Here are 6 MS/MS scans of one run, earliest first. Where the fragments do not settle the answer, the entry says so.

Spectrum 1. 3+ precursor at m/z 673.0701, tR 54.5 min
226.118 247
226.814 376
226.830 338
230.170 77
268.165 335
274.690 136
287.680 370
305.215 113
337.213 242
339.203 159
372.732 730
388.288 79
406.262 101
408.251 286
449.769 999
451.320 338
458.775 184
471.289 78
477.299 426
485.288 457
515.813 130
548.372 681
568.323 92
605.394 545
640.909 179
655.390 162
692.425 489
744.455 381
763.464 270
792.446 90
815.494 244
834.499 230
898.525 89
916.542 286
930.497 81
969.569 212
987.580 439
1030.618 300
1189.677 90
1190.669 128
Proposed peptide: (tmtpro)-TAPVAATAPVAASGPK(tmtpro) [0.99]
Intensity explained: 54%; Observed mass: 2016.188 Da; Order not shown by the fragments: P3-A5, P9-V10
Assigned peaks:
226.118 247 unknown
226.814 376 unknown
226.830 338 unknown
230.170 77 unknown
268.165 335 internal APV
274.690 136 y2++
287.680 370 unknown
305.215 113 intact tag
337.213 242 unknown
339.203 159 internal APVA
372.732 730 unknown
388.288 79 unknown
406.262 101 b1+
408.251 286 unknown
449.769 999 unknown
451.320 338 y1+
458.775 184 y7-NH3++
471.289 78 unknown
477.299 426 b2+
485.288 457 unknown
515.813 130 y8++
548.372 681 y2+
568.323 92 unknown
605.394 545 y3+
640.909 179 unknown
655.390 162 unknown
692.425 489 y4+
744.455 381 b5+
763.464 270 y5+
792.446 90 unknown
815.494 244 b6+
834.499 230 y6+
898.525 89 b7-H2O+
916.542 286 b7+
930.497 81 unknown
969.569 212 b8-H2O+
987.580 439 b8+
1030.618 300 y8+
1189.677 90 unknown
1190.669 128 unknown

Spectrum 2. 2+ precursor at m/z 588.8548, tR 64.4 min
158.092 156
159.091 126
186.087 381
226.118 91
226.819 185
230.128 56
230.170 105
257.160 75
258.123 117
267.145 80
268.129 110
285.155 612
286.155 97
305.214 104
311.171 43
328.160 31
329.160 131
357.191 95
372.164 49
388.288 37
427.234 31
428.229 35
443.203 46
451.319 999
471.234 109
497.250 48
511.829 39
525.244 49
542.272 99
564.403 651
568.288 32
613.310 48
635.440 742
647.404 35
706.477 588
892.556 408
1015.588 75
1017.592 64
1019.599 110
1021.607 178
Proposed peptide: NAVWAAIK(tmtpro) [0.99]
Intensity explained: 83%; Observed mass: 1175.695 Da; Order not shown by the fragments: N1-A2
Assigned peaks:
158.092 156 a2+
159.091 126 imm(W)
186.087 381 b2+
226.118 91 unknown
226.819 185 unknown
230.128 56 internal WA-CO
230.170 105 unknown
257.160 75 a3+
258.123 117 internal WA
267.145 80 b3-H2O+
268.129 110 b3-NH3+
285.155 612 b3+
286.155 97 internal VW
305.214 104 intact tag
311.171 43 unknown
328.160 31 unknown
329.160 131 internal WAA
357.191 95 internal AVW
372.164 49 unknown
388.288 37 unknown
427.234 31 unknown
428.229 35 internal AVWA
443.203 46 unknown
451.319 999 y1+
471.234 109 b4+
497.250 48 unknown
511.829 39 unknown
525.244 49 b5-NH3+
542.272 99 b5+
564.403 651 y2+
568.288 32 unknown
613.310 48 b6+
635.440 742 y3+
647.404 35 unknown
706.477 588 y4+
892.556 408 y5+
1015.588 75 unknown
1017.592 64 unknown
1019.599 110 unknown
1021.607 178 unknown

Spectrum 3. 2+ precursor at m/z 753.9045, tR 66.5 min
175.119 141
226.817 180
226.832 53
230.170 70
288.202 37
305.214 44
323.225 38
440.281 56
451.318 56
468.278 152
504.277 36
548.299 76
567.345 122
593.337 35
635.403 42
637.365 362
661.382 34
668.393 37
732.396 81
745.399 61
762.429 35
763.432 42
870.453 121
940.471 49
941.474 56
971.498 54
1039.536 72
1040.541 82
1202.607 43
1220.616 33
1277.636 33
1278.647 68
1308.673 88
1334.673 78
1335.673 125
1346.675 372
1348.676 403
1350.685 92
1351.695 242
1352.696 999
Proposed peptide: (tmtpro)-YVTSDTFTLR [0.90]
Intensity explained: 30%; Observed mass: 1505.794 Da; Order not shown by the fragments: S4-D5, F7-T8
Assigned peaks:
175.119 141 y1+
226.817 180 unknown
226.832 53 unknown
230.170 70 unknown
288.202 37 y2+
305.214 44 intact tag
323.225 38 unknown
440.281 56 a1+
451.318 56 unknown
468.278 152 b1+
504.277 36 unknown
548.299 76 unknown
567.345 122 b2+
593.337 35 unknown
635.403 42 unknown
637.365 362 y5+
661.382 34 unknown
668.393 37 b3+
732.396 81 unknown
745.399 61 precursor-NH3++
762.429 35 unknown
763.432 42 unknown
870.453 121 b5+
940.471 49 y8+
941.474 56 y8+ 13C
971.498 54 b6+
1039.536 72 y9+
1040.541 82 y9+ 13C
1202.607 43 unknown
1220.616 33 unknown
1277.636 33 unknown
1278.647 68 unknown
1308.673 88 unknown
1334.673 78 unknown
1335.673 125 unknown
1346.675 372 unknown
1348.676 403 unknown
1350.685 92 unknown
1351.695 242 unknown
1352.696 999 unknown

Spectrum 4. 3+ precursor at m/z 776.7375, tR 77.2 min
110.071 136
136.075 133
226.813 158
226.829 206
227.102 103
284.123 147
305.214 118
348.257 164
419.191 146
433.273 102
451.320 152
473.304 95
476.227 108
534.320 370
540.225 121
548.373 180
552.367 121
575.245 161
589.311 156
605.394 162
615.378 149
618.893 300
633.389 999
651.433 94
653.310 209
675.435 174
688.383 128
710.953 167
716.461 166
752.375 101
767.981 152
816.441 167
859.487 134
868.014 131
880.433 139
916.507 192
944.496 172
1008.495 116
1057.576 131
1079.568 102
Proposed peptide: (tmtpro)-QTVPEGYQLQQVLMM(ox)SR [0.65] or (tmtpro)-QTVPEGYQLQQVLM(ox)MSR [0.35]
Same sequence; the site is what is uncertain.
Observed mass: 2327.191 Da
Assigned peaks, taking the likeliest candidate:
110.071 136 unknown
136.075 133 imm(Y)
226.813 158 unknown
226.829 206 unknown
227.102 103 internal PE
284.123 147 internal PEG
305.214 118 intact tag
348.257 164 unknown
419.191 146 unknown
433.273 102 b1+
451.320 152 unknown
473.304 95 unknown
476.227 108 y4-CH4SO+
534.320 370 b2+
540.225 121 y4+
548.373 180 unknown
552.367 121 unknown
575.245 161 internal PEGYQ
589.311 156 y5-CH4SO+
605.394 162 a3+
615.378 149 b3-H2O+
618.893 300 unknown
633.389 999 b3+
651.433 94 unknown
653.310 209 y5+
675.435 174 unknown
688.383 128 y6-CH4SO+
710.953 167 unknown
716.461 166 unknown
752.375 101 y6+
767.981 152 unknown
816.441 167 y7-CH4SO+
859.487 134 b5+
868.014 131 unknown
880.433 139 y7+
916.507 192 b6+
944.496 172 y8-CH4SO+
1008.495 116 y8+
1057.576 131 y9-CH4SO+
1079.568 102 b7+

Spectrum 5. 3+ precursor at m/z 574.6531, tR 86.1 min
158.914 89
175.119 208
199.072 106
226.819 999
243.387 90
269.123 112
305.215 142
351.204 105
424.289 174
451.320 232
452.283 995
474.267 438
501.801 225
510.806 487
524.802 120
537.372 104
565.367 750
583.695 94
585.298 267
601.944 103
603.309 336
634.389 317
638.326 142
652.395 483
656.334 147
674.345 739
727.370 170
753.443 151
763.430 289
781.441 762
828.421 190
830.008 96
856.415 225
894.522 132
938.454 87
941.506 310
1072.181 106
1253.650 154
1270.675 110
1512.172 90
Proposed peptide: no peptide assigned
Observed mass: 1720.937 Da

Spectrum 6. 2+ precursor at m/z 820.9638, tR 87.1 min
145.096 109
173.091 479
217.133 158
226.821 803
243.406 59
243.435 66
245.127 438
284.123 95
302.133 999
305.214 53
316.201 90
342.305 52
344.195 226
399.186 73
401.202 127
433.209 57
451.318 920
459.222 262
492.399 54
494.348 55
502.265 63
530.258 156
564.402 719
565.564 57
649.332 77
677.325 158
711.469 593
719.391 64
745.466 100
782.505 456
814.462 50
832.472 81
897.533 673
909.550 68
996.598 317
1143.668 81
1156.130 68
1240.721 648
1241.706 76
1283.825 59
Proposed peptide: TAEVPFVDAFIK(tmtpro) [0.99]
Intensity explained: 79%; Observed mass: 1639.913 Da; Order not shown by the fragments: T1-A2
Assigned peaks:
145.096 109 a2+
173.091 479 b2+
217.133 158 internal PF-CO
226.821 803 unknown
243.406 59 unknown
243.435 66 unknown
245.127 438 internal PF
284.123 95 b3-H2O+
302.133 999 b3+
305.214 53 intact tag
316.201 90 unknown
342.305 52 unknown
344.195 226 internal VPF
399.186 73 unknown
401.202 127 b4+
433.209 57 internal FVDA
451.318 920 y1+
459.222 262 internal PFVD
492.399 54 unknown
494.348 55 unknown
502.265 63 unknown
530.258 156 internal PFVDA
564.402 719 y2+
565.564 57 unknown
649.332 77 unknown
677.325 158 internal PFVDAF
711.469 593 y3+
719.391 64 unknown
745.466 100 unknown
782.505 456 y4+
814.462 50 unknown
832.472 81 unknown
897.533 673 y5+
909.550 68 unknown
996.598 317 y6+
1143.668 81 y7+
1156.130 68 unknown
1240.721 648 y8+
1241.706 76 unknown
1283.825 59 unknown

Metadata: Enzymatic digestion was performed using trypsin. Which instrument? Orbitrap Fusion Lumos.